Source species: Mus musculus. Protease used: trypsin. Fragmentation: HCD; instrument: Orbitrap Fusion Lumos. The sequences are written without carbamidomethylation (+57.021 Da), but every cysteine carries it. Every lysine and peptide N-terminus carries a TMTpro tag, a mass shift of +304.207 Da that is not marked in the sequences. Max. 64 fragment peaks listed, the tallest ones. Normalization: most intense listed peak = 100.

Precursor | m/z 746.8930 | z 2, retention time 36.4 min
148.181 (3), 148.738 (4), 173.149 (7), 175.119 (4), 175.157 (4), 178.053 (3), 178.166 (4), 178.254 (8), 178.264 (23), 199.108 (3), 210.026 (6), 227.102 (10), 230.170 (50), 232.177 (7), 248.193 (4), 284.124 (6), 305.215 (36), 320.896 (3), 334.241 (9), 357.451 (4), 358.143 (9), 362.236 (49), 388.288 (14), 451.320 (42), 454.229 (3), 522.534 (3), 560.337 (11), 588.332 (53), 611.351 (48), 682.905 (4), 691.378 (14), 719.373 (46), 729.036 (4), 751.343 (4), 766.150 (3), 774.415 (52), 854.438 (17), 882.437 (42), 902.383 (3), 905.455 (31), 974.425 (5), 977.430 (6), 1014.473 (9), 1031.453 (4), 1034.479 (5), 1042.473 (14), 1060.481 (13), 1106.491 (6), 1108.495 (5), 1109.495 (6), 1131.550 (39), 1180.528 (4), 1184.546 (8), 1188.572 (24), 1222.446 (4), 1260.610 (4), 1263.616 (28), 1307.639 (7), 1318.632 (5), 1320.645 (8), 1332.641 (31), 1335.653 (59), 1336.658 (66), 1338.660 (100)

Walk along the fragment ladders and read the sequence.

The precursor is at m/z 746.8930, its charge is 2+, and its neutral mass is 1491.771 Da.

y-ion ladder, read starting at the C-terminus, from H2O plus a proton (19.018):
y1 451.320: +432.302 = K(+304.21)
y2 611.351: +160.031 = C(+57.02)
y3 774.415: +163.064 = Y
y4 905.455: +131.040 = M
y6 1131.550: +226.095 = possibly E + P
Intact peptide (MH+) less the final y ion: 361.23 = G with the terminal +304.21

From the N-terminus, the b series, with one proton (1.007) as its origin:
b1 362.236: +361.229 = G with the terminal +304.21
b3 588.332: +226.096 = possibly E + P
b4 719.373: +131.041 = M
b5 882.437: +163.064 = Y
b6 1042.473: +160.036 = C(+57.02)
Mass difference, last b ion to MH+ minus H2O: 432.30 = K(+304.21)

Result: G[gap 226.096]MYCK, incomplete where a mass is shown.

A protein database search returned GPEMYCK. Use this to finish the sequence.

226.096 Da is PE, whose residues add up to 226.095.
Whole peptide: calculated 1491.771 Da, measured 1491.771.

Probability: 99%
Marked peaks:
  451.320 y1
  611.351 y2
  774.415 y3
  905.455 y4
  1131.550 y6
  362.236 b1
  588.332 b3
  719.373 b4
  882.437 b5
  1042.473 b6
  334.241 a1
  560.337 a3
  691.378 a4
  854.438 a5
  1014.473 a6
  358.143 internal PEM
  305.215 intact tag